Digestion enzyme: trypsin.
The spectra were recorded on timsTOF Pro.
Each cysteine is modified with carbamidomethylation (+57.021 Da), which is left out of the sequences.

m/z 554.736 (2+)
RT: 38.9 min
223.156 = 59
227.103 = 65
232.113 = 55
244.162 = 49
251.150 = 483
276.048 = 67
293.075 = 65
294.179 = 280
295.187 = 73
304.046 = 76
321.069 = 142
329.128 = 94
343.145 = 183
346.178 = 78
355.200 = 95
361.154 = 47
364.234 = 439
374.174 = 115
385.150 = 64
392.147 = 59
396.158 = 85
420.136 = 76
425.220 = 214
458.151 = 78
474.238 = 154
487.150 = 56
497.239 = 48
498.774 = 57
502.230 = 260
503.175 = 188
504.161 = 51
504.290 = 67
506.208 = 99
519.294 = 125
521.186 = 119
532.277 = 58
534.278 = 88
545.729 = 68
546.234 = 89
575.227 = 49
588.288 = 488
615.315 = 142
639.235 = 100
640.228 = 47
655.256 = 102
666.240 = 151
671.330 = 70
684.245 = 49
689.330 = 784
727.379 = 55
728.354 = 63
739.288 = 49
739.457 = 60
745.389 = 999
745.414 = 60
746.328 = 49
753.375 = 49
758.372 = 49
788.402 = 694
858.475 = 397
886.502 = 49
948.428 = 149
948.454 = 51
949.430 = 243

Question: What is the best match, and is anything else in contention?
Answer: CCVTYMFK
Certainty: 99%

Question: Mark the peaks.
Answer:
| m/z | ion |
|---|---|
| 293.075 | a2 |
| 294.179 | y2 |
| 321.069 | b2 |
| 343.145 | internal-CVT-H2O |
| 361.154 | internal-CVT |
| 392.147 | a3 |
| 396.158 | internal-TYM |
| 420.136 | b3 |
| 425.220 | y3 |
| 503.175 | b4-H2O |
| 521.186 | b4 |
| 545.729 | precursor-H2O++ |
| 546.234 | precursor-H2O++ iso1 |
| 588.288 | y4 |
| 666.240 | b5-H2O |
| 671.330 | y5-H2O |
| 684.245 | b5 |
| 689.330 | y5 |
| 788.402 | y6 |
| 948.428 | y7 |
Likely interfering peptide: IHIPEFQPK, charge 2, m/z 554.81; its peaks: b2 251.150, b3 364.234, y4 519.294, y6 745.389, y7 858.475